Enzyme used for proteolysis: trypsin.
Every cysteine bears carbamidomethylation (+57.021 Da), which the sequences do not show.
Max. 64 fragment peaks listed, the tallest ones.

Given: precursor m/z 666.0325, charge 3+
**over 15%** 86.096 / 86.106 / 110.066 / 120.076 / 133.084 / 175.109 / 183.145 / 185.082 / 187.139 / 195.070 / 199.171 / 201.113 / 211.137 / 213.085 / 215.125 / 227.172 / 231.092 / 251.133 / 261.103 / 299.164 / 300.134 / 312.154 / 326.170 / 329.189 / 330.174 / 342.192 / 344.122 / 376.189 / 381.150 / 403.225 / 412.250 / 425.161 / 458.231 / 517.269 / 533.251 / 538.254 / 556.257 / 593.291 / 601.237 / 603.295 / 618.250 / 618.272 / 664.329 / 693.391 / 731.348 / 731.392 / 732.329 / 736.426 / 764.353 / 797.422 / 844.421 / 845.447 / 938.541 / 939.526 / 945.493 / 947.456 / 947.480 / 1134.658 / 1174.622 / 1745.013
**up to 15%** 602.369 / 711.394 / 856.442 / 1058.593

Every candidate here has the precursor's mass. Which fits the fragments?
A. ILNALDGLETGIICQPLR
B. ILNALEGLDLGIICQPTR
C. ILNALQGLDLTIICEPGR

Choice C, ILNALQGLDLTIICEPGR. Number of matched b and y ions: 3 for A, 4 for B and 9 for C.

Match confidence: 0.99
Identified fragments: 618.272 = y5; 731.348 = y6; 86.096 = immonium L/I; 329.189 = y3; 945.493 = y8; 1134.658 = b11-H2O; 938.541 = b9; 601.237 = y5-NH3; 844.421 = y7; 227.172 = b2; 458.231 = y4; 412.250 = b4; 693.391 = b7-NH3